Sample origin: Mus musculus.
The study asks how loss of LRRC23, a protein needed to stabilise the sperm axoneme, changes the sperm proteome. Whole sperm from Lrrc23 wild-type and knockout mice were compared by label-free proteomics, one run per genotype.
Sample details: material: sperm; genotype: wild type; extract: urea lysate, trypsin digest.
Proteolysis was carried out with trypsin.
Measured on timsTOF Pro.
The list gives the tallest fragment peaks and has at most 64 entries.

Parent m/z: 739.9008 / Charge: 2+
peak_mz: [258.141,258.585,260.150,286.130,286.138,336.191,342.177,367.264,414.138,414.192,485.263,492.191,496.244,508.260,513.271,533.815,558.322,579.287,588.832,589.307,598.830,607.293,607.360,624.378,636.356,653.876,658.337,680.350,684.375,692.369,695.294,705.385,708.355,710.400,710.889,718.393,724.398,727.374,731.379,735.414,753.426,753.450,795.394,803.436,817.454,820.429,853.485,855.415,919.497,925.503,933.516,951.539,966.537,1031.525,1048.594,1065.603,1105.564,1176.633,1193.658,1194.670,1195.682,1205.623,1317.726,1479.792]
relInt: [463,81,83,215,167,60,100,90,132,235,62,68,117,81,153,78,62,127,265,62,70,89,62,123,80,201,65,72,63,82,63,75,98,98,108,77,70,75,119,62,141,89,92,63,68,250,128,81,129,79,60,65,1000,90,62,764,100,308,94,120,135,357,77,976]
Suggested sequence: [Carbamidomethyl]-DLQVNVEHLVQK
ID confidence: 80%
Other contenders: D[Carbamidomethyl]LQVNVEHLVQK (confidence 10%)
Protein: ATP-dependent 6-phosphofructokinase, muscle type (Pfkm, P47857)
Location: 604-615
Measured neutral mass: 1477.787 Da
Peak identities under the best match: 624.378 is y5; 753.426 is y6; 966.537 is y8; 1065.603 is y9; 1193.658 is y10; 653.876 is y11²⁺; 286.138 is b2; 414.192 is b3; 513.271 is b4; 855.415 is b7; 1105.564 is b9; 607.360 is y5-NH3; 735.414 is y6-H2O; 1048.594 is y9-NH3; 1176.633 is y10-NH3; 496.244 is b4-NH3; 708.355 is b6-H2O; 658.337 is b11-NH3²⁺; 258.141 is a2; 731.379 is prec-NH3²⁺; 342.177 is internal QVN; 1194.670 is y10 isotope; 1195.682 is y10 2nd isotope